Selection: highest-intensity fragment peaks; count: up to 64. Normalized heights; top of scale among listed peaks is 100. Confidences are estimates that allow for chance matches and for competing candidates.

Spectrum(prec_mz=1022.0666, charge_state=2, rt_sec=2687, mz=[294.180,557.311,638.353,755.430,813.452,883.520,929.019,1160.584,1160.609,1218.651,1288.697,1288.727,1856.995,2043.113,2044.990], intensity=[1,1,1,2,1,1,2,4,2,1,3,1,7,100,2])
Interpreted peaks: 813.45 [y7] | 1160.58 [y10 +PYS] | 1288.70 [y11 +K] | 1857.00 [y17] | 929.02 [y17^2] | 755.43 [b8] | 883.52 [b9 +K] | 638.35 [b7-H2O] | 2043.11 [p]
Ranking:
  SVPTISAVKPYSPLELEGR, 60%
Precursor neutral mass: 2042.119 Da

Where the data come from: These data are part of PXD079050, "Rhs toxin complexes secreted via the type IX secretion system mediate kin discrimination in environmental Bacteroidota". The sample under study is from Chryseobacterium nematophagum. The sample: material: culture supernatant (secreted proteins); genotype: wild type; time: overnight culture; extract: TCA precipitation. Proteins were subjected to digestion with trypsin. MS used: timsTOF HT.